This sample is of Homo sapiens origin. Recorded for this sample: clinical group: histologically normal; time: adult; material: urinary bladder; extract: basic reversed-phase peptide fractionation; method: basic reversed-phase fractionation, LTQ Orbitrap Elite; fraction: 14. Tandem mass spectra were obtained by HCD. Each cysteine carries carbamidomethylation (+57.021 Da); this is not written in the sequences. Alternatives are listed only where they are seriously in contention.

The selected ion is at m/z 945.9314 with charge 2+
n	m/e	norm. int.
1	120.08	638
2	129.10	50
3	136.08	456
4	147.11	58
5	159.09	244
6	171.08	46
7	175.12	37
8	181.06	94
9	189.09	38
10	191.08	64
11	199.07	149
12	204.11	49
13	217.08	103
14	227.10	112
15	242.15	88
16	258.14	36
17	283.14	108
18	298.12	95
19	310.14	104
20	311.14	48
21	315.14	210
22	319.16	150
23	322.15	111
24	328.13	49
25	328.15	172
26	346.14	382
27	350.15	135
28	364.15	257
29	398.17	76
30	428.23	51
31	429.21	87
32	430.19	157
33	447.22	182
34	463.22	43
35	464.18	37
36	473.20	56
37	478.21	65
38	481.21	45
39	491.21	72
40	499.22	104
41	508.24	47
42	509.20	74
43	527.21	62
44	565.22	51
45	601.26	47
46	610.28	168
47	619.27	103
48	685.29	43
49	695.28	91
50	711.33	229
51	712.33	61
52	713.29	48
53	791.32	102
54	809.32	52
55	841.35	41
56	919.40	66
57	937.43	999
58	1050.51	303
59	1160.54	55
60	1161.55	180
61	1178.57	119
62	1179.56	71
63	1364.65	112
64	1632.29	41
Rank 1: ESFYWQLPETYQGDK
Assignment confidence: 0.99
Other contenders: none found
Chemical formula: C88H119N19O28
Calculated monoisotopic mass: 1889.8472 Da
Intensity explained: 85%
Bond coverage: 11 of 14
Precursor neutral mass: 1889.848 Da
Order taken from the database: E1-S2, P8-E9, G13-D14
Fragment annotation: imm(F) 120.08, y1-H2O 129.10, imm(Y) 136.08, y1 147.11, imm(W) 159.09, a2 189.09, b2-H2O 199.07, b2 217.08, int PE 227.10, int QL 242.15, int FY-CO 283.14, int PET-H2O 310.14, int FY 311.14, int WQ 315.14, y3 319.16, int YW-CO 322.15, int PET 328.15, b3-H2O 346.14, int YW 350.15, b3 364.15, int SFY 398.17, int WQL 428.23, y4-H2O 429.21, y4-NH3 430.19, y4 447.22, int YQGD 464.18, int YWQ 478.21, int PETY 491.21, a4 499.22, b4-H2O 509.20, b4 527.21, y5 610.28, int PETYQ 619.27, b5-H2O 695.28, y6 711.33, b5 713.29, b6 841.35, y8 937.43, y9 1050.51, y10-NH3 1161.55, y10 1178.57, y11 1364.65